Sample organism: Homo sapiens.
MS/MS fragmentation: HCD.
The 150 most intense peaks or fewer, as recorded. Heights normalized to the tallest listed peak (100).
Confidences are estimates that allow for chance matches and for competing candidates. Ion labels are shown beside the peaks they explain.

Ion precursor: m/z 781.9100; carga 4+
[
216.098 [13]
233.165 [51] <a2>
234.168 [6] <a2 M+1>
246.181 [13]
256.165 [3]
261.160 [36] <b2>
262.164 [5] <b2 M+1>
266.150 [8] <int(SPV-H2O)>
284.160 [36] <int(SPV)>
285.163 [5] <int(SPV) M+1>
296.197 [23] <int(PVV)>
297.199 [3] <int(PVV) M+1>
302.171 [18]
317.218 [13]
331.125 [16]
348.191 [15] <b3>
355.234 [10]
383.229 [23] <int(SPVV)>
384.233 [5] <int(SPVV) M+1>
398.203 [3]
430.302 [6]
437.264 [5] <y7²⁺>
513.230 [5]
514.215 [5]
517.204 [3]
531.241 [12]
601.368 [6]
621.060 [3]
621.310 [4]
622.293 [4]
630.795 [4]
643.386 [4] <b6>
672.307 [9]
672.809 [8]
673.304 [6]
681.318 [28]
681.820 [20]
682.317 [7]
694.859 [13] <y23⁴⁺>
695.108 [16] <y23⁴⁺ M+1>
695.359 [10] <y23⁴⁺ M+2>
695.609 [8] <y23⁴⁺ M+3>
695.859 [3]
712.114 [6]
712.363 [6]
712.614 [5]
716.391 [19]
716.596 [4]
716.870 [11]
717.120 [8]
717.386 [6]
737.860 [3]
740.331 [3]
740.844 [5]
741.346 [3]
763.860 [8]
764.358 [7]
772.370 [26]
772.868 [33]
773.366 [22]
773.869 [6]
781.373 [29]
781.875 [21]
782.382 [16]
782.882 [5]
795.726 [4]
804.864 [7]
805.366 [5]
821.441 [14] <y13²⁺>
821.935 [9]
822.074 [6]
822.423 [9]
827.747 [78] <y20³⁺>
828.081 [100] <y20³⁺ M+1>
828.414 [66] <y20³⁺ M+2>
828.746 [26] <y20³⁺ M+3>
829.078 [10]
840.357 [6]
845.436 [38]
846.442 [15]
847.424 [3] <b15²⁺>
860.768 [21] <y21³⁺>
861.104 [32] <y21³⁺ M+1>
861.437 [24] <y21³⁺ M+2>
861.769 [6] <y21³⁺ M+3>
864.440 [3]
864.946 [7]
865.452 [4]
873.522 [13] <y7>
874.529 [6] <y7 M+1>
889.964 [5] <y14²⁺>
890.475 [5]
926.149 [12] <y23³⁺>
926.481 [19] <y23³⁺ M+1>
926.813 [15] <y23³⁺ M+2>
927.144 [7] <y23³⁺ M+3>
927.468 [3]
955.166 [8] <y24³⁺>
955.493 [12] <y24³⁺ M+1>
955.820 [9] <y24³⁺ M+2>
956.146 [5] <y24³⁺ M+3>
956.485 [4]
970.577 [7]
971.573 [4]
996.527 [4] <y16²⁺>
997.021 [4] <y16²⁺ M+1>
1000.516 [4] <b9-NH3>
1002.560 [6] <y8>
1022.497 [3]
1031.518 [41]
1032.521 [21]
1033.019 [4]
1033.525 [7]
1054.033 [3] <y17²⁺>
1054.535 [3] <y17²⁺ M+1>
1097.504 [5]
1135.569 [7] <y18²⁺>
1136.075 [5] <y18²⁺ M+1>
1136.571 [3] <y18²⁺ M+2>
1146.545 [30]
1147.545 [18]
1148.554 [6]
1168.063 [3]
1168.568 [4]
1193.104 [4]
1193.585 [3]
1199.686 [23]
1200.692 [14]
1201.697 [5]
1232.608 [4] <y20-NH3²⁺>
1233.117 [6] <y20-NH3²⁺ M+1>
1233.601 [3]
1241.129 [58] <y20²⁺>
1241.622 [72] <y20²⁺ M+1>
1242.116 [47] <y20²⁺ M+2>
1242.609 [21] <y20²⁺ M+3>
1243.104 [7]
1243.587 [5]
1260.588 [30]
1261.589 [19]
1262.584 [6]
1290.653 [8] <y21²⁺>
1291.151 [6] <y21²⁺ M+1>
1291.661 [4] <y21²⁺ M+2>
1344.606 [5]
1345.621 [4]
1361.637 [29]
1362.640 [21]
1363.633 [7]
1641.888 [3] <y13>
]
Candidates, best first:
  FLSPVVPNYDNVHPNYHKEPFLQQLK selected as M+1, 0.90
Modified residues: none
Chemical formula: C147H215N37O39
Matched intensity: 52%
Bonds covered: 12 of 25
Protein's organism: Homo sapiens
Neutral mass: 3123.611 Da (M+1 peak)